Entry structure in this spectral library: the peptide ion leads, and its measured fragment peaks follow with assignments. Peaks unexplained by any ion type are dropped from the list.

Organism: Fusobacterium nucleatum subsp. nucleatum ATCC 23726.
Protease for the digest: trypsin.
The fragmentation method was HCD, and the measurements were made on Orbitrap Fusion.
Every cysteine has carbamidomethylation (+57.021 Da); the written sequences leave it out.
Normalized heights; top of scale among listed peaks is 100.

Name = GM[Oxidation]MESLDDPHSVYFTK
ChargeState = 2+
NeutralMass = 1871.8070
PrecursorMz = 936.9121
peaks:
205.065 (81) "b2"
248.161 (34) "y2"
272.107 (9) "b3-CH4SO"
336.106 (20) "b3"
395.230 (24) "y3"
401.150 (10) "b4-CH4SO"
558.295 (27) "y4"
657.364 (13) "y5"
744.395 (23) "y6"
881.454 (13) "y7"
960.497 (13) "y8-H2O"
978.508 (100) "y8"
1208.562 (14) "y10"
1251.533 (23) "b12-CH4SO"
1408.679 (16) "y12"
Confidence: 98%

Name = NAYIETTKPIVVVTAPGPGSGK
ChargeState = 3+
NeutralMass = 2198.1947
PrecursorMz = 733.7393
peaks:
158.093 (15) "a2"
171.149 (4) "VV-CO internal"
183.113 (3) "VT-H2O internal"
183.149 (5) "PI-CO internal"
186.088 (14) "b2"
199.144 (2) "VV internal"
201.124 (2) "VT internal"
204.135 (2) "y2"
207.113 (3) "AY-CO internal"
211.144 (6) "PI internal"
212.140 (2) "TK-H2O internal"
215.139 (2) "IE-CO internal"
230.150 (6) "TK internal"
235.108 (2) "AY internal"
242.114 (2) "PGS internal"
243.134 (3) "IE internal"
249.160 (6) "YI-CO internal"
277.155 (3) "YI internal"
291.167 (3) "y3"
299.136 (2) "GPGS internal"
300.161 (6) "y7++"
309.156 (3) "PGPG internal"
310.213 (7) "PIV internal"
321.156 (2) "a3"
331.141 (3) "b3-H2O"
331.199 (2) "TTK internal"
332.125 (4) "b3-NH3"
348.189 (2) "y4"
349.151 (36) "b3"
396.188 (4) "PGPGS internal"
406.200 (2) "YIE internal"
409.282 (5) "PIVV internal"
427.228 (4) "y5-H2O"
438.308 (4) "KPIV internal"
445.241 (23) "y5"
453.210 (2) "PGPGSG internal"
462.236 (4) "b4"
484.252 (2) "y6-H2O"
502.263 (14) "y6"
508.350 (2) "PIVVV internal"
581.306 (9) "y7-H2O"
591.280 (3) "b5"
599.316 (100) "y7"
652.345 (1) "y8-H2O"
670.354 (17) "y8"
692.326 (2) "b6"
753.390 (1) "y9-H2O"
771.401 (19) "y9"
775.364 (3) "b7-H2O"
793.376 (2) "b7"
870.470 (12) "y10"
969.538 (7) "y11"
998.548 (2) "b20++"
1068.608 (3) "y12"
1131.604 (4) "b10"
1230.672 (7) "b11"
1278.742 (10) "y14"
1329.738 (2) "b12"
Confidence: 99%

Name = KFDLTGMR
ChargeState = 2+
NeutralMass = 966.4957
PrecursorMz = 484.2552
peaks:
101.107 (6) "a1"
104.053 (6) "imm M"
112.087 (2) "imm R-NH3"
120.081 (27) "imm F"
158.093 (10) "y1-NH3"
161.075 (2) "GM-CO internal"
175.119 (25) "y1"
187.144 (100) "LT-CO internal"
189.070 (3) "GM internal"
197.129 (4) "LT-H2O internal"
201.124 (4) "DL-CO internal"
215.139 (21) "LT internal"
229.119 (4) "DL internal"
235.108 (2) "FD-CO internal"
248.176 (4) "a2"
254.150 (2) "LTG-H2O internal"
258.161 (8) "b2-H2O"
259.145 (4) "b2-NH3"
263.103 (6) "FD internal"
272.161 (2) "LTG internal"
276.171 (4) "b2"
289.134 (8) "y2-NH3"
290.117 (2) "TGM internal"
346.155 (11) "y3-NH3"
363.182 (10) "y3"
373.187 (2) "b3-H2O"
374.172 (5) "b3-NH3"
376.188 (3) "FDL internal"
387.189 (2) "DLTG internal"
391.199 (4) "b3"
447.203 (12) "y4-NH3"
464.229 (25) "y4"
475.744 (4) "p-NH3++"
559.303 (4) "y5-H2O"
560.287 (4) "y5-NH3"
577.314 (75) "y5"
674.329 (3) "y6-H2O"
675.316 (5) "y6-NH3"
692.341 (86) "y6"
821.399 (3) "y7-H2O"
822.386 (3) "y7-NH3"
839.409 (87) "y7"
Confidence: 99%